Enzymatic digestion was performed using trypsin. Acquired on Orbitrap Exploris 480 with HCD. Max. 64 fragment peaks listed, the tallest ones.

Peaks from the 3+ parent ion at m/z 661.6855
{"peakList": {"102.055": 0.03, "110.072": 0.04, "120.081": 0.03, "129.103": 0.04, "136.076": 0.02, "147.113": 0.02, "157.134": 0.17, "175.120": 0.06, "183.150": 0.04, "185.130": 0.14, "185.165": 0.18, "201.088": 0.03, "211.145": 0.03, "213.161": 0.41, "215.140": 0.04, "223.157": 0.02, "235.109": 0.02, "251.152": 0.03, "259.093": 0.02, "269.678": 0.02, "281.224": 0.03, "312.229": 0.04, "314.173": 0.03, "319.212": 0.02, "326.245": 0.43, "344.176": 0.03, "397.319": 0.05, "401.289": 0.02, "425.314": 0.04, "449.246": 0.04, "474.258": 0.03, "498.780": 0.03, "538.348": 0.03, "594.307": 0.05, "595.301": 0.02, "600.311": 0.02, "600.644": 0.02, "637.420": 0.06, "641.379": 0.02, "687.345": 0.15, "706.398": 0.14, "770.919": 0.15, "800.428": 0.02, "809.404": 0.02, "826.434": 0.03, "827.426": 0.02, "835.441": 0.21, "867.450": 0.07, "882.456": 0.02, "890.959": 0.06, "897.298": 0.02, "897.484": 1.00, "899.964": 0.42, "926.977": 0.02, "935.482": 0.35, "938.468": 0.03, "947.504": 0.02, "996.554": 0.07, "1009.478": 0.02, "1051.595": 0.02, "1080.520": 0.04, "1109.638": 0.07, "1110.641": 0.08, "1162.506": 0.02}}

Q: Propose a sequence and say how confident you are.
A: LAEEEGFRLGEDVHLLR
Assignment confidence: firm, 99%

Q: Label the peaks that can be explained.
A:
y1	175.12
y3	401.29
y4	538.35
y4++	269.68
y5	637.42
y5++	319.21
y9	1051.60
y12++	706.40
y13++	770.92
y14++	835.44
y15++	899.96
y15+++	600.31
y16++	935.48
b2	185.13
b3	314.17
y14-H2O++	826.43
y15-H2O++	890.96
y16-NH3++	926.98
a2	157.13
E immonium	102.06
H immonium	110.07
F immonium	120.08
y15+++ M+1	600.64
Probable second peptide in the scan: IVLVPIPNETAR, 2+, precursor 661.40. Ions: b2 213.16, b3 326.25, b4 425.31, y6 687.35, y7 800.43, y8 897.48, y9 996.55, y10 1109.64